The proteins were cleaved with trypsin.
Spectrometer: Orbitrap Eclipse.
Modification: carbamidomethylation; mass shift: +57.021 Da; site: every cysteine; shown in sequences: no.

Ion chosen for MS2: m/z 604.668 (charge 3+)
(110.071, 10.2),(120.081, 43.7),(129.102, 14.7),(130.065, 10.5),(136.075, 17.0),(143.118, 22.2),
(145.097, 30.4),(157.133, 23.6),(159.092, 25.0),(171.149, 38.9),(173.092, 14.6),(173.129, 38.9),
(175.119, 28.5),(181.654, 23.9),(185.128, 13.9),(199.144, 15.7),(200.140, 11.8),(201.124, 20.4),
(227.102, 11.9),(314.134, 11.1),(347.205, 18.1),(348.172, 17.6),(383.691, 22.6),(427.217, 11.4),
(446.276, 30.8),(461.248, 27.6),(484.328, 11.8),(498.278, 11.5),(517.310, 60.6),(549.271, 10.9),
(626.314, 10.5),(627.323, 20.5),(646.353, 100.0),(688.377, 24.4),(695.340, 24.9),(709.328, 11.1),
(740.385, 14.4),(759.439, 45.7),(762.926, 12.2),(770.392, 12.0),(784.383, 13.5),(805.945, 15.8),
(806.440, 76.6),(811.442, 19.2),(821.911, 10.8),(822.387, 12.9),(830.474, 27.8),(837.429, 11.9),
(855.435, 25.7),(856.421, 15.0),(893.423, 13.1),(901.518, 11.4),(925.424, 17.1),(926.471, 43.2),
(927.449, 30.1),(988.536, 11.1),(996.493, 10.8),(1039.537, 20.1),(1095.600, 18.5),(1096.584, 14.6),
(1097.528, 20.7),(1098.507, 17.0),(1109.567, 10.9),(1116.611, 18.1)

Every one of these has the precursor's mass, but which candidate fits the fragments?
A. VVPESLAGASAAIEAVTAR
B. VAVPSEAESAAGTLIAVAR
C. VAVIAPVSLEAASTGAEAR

(A)

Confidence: 0.99
Ion assignments: 175.119 [y1] | 347.205 [y3] | 446.276 [y4] | 517.310 [y5] | 646.353 [y6] | 759.439 [y7] | 830.474 [y8] | 901.518 [y9] | 988.536 [y10] | 1116.611 [y12] | 199.144 [b2] | 806.440 [b9-H2O] | 171.149 [a2] | 314.134 [PES internal] | 427.217 [PESL internal]
Likely also present: WSANSDLIDAIEHVSR, charge 3, m/z 604.97; its peaks: 498.278 [y4] | 627.323 [y5] | 811.442 [y7] | 926.471 [y8]